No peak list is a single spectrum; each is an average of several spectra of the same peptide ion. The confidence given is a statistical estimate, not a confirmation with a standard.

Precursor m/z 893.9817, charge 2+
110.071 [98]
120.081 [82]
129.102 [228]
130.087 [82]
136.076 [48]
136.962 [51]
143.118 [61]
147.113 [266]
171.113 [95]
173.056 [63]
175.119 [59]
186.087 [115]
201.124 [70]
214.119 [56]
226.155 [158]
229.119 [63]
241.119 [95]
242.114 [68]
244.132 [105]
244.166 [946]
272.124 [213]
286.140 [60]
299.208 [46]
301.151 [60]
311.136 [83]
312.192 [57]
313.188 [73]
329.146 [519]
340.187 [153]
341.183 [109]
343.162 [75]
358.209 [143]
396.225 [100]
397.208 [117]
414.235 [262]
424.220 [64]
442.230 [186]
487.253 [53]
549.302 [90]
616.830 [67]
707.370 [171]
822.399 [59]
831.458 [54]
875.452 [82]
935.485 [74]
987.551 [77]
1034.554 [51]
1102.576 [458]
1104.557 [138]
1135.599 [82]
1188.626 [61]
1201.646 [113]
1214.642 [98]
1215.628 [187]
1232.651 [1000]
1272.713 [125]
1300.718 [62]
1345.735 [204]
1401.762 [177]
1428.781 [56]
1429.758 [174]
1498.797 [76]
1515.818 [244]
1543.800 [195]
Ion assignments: 129.102 y1-H2O+, 130.087 y1-NH3+, 143.118 int(GL-CO), 147.113 y1+, 171.113 int(GL), 173.056 b2+, 201.124 int(TV), 214.119 int(GVG), 226.155 y2-H2O+, 229.119 int(VE), 244.132 a3+, 244.166 y2+, 272.124 b3+, 301.151 a4+, 311.136 b4-H2O+, 312.192 int(LPT), 329.146 b4+, 341.183 y3-NH3+, 343.162 int(VEN), 358.209 y3+, 414.235 a5+, 424.220 b5-H2O+, 442.230 b5+, 487.253 y4+, 616.830 y11++, 822.399 y7+, 935.485 y8+, 1034.554 y9+, 1102.576 b11+, 1135.599 y10+, 1201.646 b12+, 1214.642 y11-H2O+, 1215.628 y11-NH3+, 1232.651 y11+, 1272.713 a13+, 1300.718 b13+, 1345.735 y12+, 1401.762 a14+, 1429.758 b14+, 1515.818 a15+, 1543.800 b15+
Candidate: DGVGLLPTVLDVVENPK, carrying a sodium ion in place of a proton (+21.982 Da) at an undetermined site, 99%
Protein match: D-methionine-binding lipoprotein MetQ (metQ, P28635) | Position in protein: 159-175 | Protein's organism: Escherichia coli

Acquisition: The material is from Escherichia coli. The peptide ions were fragmented by HCD.